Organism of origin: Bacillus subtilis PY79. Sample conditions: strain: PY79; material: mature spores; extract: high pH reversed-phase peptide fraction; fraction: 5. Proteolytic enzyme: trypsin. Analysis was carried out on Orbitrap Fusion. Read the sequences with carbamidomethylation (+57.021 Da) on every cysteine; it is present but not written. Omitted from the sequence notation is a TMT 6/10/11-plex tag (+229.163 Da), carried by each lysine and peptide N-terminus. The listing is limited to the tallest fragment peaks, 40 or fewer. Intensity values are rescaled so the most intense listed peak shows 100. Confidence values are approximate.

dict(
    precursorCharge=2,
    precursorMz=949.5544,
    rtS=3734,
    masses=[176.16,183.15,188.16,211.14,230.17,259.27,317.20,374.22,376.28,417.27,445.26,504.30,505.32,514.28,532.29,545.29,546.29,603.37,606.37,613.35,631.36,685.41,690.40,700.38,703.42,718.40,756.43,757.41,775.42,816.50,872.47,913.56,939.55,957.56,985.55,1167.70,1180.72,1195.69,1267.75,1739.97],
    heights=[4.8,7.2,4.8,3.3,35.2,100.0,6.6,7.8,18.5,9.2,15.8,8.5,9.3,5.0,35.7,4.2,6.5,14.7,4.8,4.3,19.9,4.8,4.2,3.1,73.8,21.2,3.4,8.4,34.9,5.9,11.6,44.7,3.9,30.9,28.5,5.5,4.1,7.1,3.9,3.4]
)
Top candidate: SGASVSGPIPLPTEK [0.99]
Mods: only the fixed ones
Elemental formula: C79[13C]8H146N18[15N]2O26
Precursor mass error: +0.9 ppm
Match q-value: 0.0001
Measured neutral mass: 1897.094 Da
Order not fixed by the main ion series: none
Fragment ions: 703.42 -> y4 | 913.56 -> y6 | 532.29 -> b4 | 230.17 -> intact tag | 775.42 -> b7 | 957.56 -> a9 | 985.55 -> b9 | 718.40 -> b6 | 631.36 -> b5 | 376.28 -> y1 | 445.26 -> b3 | 603.37 -> a5 | 872.47 -> b8 | 505.32 -> y2 | 417.27 -> a3 | 504.30 -> a4 | 757.41 -> b7-H2O | 374.22 -> b2 | 183.15 -> internal PI-CO | 1195.69 -> b11 | 317.20 -> b1 | 816.50 -> y5 | 1167.70 -> a11 | 514.28 -> b4-H2O | 685.41 -> y4-H2O | 606.37 -> y3 | 613.35 -> b5-H2O | 690.40 -> a6 | 1180.72 -> y9 | 1267.75 -> y10 | 211.14 -> internal PI | 700.38 -> b6-H2O